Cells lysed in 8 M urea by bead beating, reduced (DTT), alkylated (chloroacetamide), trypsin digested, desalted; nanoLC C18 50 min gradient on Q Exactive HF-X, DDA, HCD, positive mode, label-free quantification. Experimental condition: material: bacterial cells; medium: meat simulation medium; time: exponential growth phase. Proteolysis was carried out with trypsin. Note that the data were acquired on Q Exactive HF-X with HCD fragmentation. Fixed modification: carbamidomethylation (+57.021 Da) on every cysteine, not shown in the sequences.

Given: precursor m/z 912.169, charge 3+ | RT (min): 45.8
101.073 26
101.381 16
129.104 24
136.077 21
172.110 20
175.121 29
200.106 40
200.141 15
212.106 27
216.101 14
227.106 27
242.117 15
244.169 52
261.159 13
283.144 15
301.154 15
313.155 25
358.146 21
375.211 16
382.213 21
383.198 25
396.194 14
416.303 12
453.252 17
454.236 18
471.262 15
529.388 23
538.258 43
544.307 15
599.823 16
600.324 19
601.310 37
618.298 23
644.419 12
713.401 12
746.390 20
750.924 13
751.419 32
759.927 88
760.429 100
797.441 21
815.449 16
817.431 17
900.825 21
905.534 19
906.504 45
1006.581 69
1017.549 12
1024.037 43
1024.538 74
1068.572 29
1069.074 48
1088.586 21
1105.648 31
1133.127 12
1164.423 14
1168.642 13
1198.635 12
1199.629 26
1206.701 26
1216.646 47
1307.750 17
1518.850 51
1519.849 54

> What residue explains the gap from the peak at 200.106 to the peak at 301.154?
The residue matching the gap of 101.048 is threonine (T), residue mass 101.048.

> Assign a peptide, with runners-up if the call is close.
QATVAKPAYSAQPNTTVTNFDILKR
Confidence: 99%

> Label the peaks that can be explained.
a1+ 101.073, immonium Y 136.077, a2+ 172.110, y1+ 175.121, b2+ 200.106, y3-NH3++ 200.141, internal PN 212.106, internal NT 216.101, b3-H2O+ 283.144, b3+ 301.154, internal PNT 313.155, b4-H2O+ 382.213, b4-NH3+ 383.198, y3+ 416.303, b5-H2O+ 453.252, b5-NH3+ 454.236, b5+ 471.262, y4+ 529.388, b12-H2O++ 599.823, b12-H2O++ iso1 600.324, internal PAYSAQ 618.298, y5+ 644.419, y13-H2O++ 750.924, y13-NH3++ 751.419, y13++ 759.927, y13++ iso1 760.429, y14-NH3++ 815.449, y7+ 905.534, y8+ 1006.581, b10+ 1017.549, y19++ 1068.572, y19++ iso1 1069.074, b11+ 1088.586, y9+ 1105.648, b12-H2O+ 1198.635, b12-NH3+ 1199.629, y10+ 1206.701, b12+ 1216.646, y11+ 1307.750, y13+ 1518.850, y13+ iso1 1519.849

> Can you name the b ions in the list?
b2, b3, b5, b10, b11 and b12.

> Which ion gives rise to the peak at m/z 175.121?
Ion: y1+. m/z: 175.121. Corresponds to the last residue (R), charge 1+.